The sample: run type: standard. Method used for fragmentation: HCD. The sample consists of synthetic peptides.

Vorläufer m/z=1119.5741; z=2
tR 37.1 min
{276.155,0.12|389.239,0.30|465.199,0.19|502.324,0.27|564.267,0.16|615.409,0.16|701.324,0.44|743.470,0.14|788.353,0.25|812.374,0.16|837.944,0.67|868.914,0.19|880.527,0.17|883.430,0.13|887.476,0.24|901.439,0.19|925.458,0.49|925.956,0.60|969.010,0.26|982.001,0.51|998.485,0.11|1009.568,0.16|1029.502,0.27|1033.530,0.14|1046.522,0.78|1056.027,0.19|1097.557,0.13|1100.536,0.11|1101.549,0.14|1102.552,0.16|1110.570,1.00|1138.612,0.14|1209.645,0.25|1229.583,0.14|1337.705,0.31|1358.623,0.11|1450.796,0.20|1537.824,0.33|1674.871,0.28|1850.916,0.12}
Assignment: ATEYVHSLQAEEHQLLLEK
Confidence in the match: near certain, 99%
Also possible: n/a
Chemical formula: C99H156N26O33; Theoretical neutral mass: 2237.1328 Da; Error: +0.4 ppm; Share of listed intensity explained: 95%; Cleavages seen: 17 of 18
Peak labels: {"1110.570": "precursor-H2O(2+)", "1046.522": "b18(2+)", "837.944": "y14(2+)", "925.956": "b16(2+)+i", "982.001": "b17(2+)", "925.458": "b16(2+)", "701.324": "b6", "1537.824": "y13", "1337.705": "y11", "389.239": "y3", "1674.871": "y14", "1029.502": "b9", "502.324": "y4", "969.010": "y16(2+)", "1209.645": "y10", "788.353": "b7", "887.476": "y15(2+)", "1450.796": "y12", "868.914": "b15(2+)", "901.439": "b8", "465.199": "b4", "880.527": "y7", "1102.552": "b10+2i", "1009.568": "y8", "812.374": "b14(2+)", "564.267": "b5", "615.409": "y5", "1229.583": "b11", "1101.549": "b10+i", "1033.530": "y17(2+)", "1138.612": "y9", "743.470": "y6", "883.430": "b8-H2O", "276.155": "y2", "1358.623": "b12", "1100.536": "b10"}